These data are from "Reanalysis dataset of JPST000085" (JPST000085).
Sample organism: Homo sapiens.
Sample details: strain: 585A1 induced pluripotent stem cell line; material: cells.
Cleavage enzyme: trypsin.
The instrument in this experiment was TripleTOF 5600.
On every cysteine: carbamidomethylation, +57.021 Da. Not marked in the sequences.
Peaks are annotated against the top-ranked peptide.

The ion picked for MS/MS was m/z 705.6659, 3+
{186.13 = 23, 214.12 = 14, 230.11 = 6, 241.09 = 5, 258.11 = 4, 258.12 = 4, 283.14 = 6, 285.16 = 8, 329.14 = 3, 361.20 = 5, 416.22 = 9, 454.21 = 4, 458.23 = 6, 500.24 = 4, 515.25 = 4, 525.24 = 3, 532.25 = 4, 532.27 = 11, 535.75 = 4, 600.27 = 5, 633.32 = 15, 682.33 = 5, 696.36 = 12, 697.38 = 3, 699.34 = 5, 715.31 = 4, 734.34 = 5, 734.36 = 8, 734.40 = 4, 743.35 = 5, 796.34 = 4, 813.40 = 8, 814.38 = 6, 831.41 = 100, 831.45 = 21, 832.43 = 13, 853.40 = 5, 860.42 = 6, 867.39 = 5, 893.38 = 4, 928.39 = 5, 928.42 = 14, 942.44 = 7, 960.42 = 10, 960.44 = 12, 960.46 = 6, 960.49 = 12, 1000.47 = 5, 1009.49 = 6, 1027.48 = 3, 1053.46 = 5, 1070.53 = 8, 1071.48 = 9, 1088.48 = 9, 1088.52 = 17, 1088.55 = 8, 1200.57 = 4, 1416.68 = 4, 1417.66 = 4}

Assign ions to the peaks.
361.20 (y2), 532.27 (y4), 633.32 (y5), 734.36 (y6), 831.41 (y7), 416.22 (y7 2+), 960.46 (y8), 1088.52 (y9), 214.12 (b2), 285.16 (b3), 600.27 (b8), 699.34 (b9), 928.42 (b12), 1027.48 (b13), 813.40 (y7-H2O), 814.38 (y7-NH3), 942.44 (y8-H2O), 1071.48 (y9-NH3), 535.75 (y9-H2O 2+), 525.24 (b7-H2O), 853.40 (b11-H2O), 186.13 (a2), 230.11 (int QE-CO), 258.11 (int QE)

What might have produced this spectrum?
NVASGGGGVGDGVQEPTTGNWR (high)

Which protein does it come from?
Dynamin-1-like protein (DNM1L, O00429), residues 569 to 590.